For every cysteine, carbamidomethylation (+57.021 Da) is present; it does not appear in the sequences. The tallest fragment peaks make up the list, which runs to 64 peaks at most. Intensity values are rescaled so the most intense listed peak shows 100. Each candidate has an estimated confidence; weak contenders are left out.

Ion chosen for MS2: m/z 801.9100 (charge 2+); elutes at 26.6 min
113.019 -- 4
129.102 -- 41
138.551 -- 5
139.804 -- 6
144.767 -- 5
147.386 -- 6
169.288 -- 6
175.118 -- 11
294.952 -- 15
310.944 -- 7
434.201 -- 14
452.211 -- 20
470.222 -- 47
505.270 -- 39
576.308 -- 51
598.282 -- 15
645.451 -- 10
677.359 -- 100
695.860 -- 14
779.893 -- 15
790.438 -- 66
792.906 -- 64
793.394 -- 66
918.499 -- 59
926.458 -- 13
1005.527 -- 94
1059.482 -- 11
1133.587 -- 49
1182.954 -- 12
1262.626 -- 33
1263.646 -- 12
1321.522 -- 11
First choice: [Gln->pyro-Glu]-QTKEQSQLTATQTR
Chance of being right: 0.99
Mods: cyclisation to pyroglutamate on the N-terminus
Molecular formula: C65H111N21O26
Calculated monoisotopic mass: 1601.8009 Da
Intensity explained: 80%
Protein: Pre-mRNA-processing-splicing factor 8 (PRPF8, Q6P2Q9)
Protein's organism: Homo sapiens
Peaks accounted for:
175.12 → y1
452.21 → b4-H2O
470.22 → b4
505.27 → y4
576.31 → y5
598.28 → b5
677.36 → y6
695.86 → y12++
790.44 → y7
792.91 → parent-H2O++
793.39 → parent-NH3++
918.50 → y8
926.46 → b8
1005.53 → y9
1133.59 → y10
1262.63 → y11

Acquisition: The sample was obtained from Homo sapiens. Protein cleavage by trypsin. Precursor fragmentation: HCD.